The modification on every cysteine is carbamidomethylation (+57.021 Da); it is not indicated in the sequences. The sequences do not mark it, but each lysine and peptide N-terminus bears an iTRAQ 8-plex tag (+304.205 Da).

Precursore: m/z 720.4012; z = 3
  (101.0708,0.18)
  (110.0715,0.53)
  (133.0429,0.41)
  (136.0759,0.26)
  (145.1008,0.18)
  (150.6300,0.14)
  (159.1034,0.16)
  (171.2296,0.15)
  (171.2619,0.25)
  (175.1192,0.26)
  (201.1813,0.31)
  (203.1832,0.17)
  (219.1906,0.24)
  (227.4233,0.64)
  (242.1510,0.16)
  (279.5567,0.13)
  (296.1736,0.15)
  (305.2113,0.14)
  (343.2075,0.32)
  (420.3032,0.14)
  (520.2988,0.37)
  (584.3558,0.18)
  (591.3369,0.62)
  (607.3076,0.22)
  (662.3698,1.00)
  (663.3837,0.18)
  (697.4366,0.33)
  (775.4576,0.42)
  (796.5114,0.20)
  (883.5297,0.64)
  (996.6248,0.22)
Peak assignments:
| m/z | ion |
|---|---|
| 101.0708 | immonium Q |
| 133.0429 | immonium C(cam) |
| 175.1192 | y1 |
| 242.1510 | internal LQ |
| 305.2113 | tag ion |
| 343.2075 | y3 |
| 520.2988 | b3 |
| 584.3558 | y5 |
| 591.3369 | b4 |
| 662.3698 | b5 |
| 697.4366 | y6 |
| 775.4576 | b6 |
| 796.5114 | y7 |
| 883.5297 | y8 |
| 996.6248 | y9 |
Proposed peptides:
#1 GSAAALCNNLSVLQLPAR [secure, 99%]
Mods: only the fixed ones
Molecular formula: C85[13C]7H159N28[15N]O28S
Matched intensity: 59%
Backbone bonds with an ion: 11 of 17
Precursor neutral mass: 2158.182 Da
Order not shown by the fragments: G1-A3, C7-N9, Q14-L15, P16-A17

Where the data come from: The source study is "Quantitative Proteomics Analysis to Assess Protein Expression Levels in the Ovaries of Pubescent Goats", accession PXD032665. The biological source of the sample is Capra hircus. Experimental condition: strain: Anhui white goat; material: ovary; itraq mix: prepubertal and pubertal ovaries. The proteins underwent trypsin digestion. MS instrument: Q Exactive HF.